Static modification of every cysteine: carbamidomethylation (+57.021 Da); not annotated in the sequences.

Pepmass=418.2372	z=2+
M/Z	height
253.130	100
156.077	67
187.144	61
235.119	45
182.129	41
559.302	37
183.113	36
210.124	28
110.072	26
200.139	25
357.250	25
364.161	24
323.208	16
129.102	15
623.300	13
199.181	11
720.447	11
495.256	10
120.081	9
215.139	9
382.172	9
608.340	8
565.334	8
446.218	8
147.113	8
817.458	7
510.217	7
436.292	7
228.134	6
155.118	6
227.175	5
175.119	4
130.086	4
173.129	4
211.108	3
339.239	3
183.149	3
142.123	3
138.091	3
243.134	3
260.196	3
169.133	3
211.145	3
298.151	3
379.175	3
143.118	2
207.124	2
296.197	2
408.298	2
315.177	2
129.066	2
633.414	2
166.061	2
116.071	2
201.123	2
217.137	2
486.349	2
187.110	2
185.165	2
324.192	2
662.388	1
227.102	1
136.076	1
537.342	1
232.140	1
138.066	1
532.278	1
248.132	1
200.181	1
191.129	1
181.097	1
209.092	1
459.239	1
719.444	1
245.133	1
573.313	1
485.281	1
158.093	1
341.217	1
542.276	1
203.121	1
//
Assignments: 156.077 y_1 +H | 253.130 y_2 +P | 382.172 y_3 +E | 495.256 y_4 +I | 248.132 y_4++ | 608.340 y_5 +I | 228.134 b_2 +QV | 341.217 b_3 +I | 138.066 y_1-H2O | 235.119 y_2-H2O | 364.161 y_3-H2O | 210.124 b_2-H2O | 211.108 b_2-NH3 | 323.208 b_3-H2O | 324.192 b_3-NH3 | 436.292 b_4-H2O | 565.334 b_5-H2O | 662.388 b_6-H2O | 200.139 a_2 | 199.181 internal II-CO | 209.092 internal EP-H2O | 215.139 internal IE-CO | 227.102 internal EP | 227.175 internal II | 243.134 internal IE | 110.072 H immonium | 200.181 internal II-CO isotope
Rank 1: QVIIEPH
Probability correct: 98%
Molecular formula: C38H62N10O11
Calculated monoisotopic mass: 834.4600 Da
Precursor mass error: -0.1 ppm
Share of listed intensity explained: 53%
Bonds covered: 5 of 6
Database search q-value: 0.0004
Cleavage: one end was not made by the enzyme
Order taken from the database: Q1-V2

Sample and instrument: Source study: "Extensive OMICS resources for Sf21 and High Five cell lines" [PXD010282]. Species in the dataset: Spodoptera frugiperda and Trichoplusia ni. Recorded for this sample: strain: Sf21; material: cells; extract: tryptic peptides, high pH reversed-phase prefractionated; method: MaxQuant Andromeda peak list, HCD FTMS. Proteins were proteolysed with trypsin. Charge deconvolution was applied to those fragments whose charge was readable.